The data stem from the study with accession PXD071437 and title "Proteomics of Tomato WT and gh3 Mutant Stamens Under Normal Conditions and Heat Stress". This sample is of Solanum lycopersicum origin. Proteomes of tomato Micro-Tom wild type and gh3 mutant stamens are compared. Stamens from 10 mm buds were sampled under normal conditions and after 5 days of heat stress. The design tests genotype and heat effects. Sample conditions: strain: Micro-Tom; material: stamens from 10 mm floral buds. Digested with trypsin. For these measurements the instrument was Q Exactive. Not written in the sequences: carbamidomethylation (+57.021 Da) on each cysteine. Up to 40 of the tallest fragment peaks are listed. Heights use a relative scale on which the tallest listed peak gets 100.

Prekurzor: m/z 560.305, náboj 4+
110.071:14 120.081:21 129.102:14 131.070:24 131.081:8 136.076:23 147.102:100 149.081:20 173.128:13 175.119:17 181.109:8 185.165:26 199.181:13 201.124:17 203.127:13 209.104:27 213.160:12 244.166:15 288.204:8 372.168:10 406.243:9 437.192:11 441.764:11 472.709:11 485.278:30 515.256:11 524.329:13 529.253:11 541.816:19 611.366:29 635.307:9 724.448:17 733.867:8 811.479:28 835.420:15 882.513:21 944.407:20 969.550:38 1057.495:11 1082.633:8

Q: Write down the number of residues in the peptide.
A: The peptide has 20 residues.

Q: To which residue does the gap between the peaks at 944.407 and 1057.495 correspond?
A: The difference is 113.088, which corresponds to leucine or isoleucine (L/I), residue mass 113.084.

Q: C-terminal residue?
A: R, that is, arginine.

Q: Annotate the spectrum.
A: 175.119 -> y1 +R | 288.204 -> y2 +I | 524.329 -> y4 +HV | 611.366 -> y5 +S | 724.448 -> y6 +L | 811.479 -> y7 +S | 406.243 -> y7++ | 882.513 -> y8 +A | 441.764 -> y8++ | 969.550 -> y9 +S | 485.278 -> y9++ | 1082.633 -> y10 +L | 541.816 -> y10++ | 209.104 -> b2 +AH | 372.168 -> b3 +Y | 437.192 -> b7++ | 944.407 -> b8 +A | 472.709 -> b8++ | 1057.495 -> b9 +L | 529.253 -> b9++ | 181.109 -> a2 | 173.128 -> int LS-CO | 185.165 -> int LV-CO | 201.124 -> int LS | 213.160 -> int LV | 110.071 -> immonium H | 136.076 -> immonium Y

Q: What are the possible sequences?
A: AHYKDEEALVLSASLSHVIR
Probability: 99%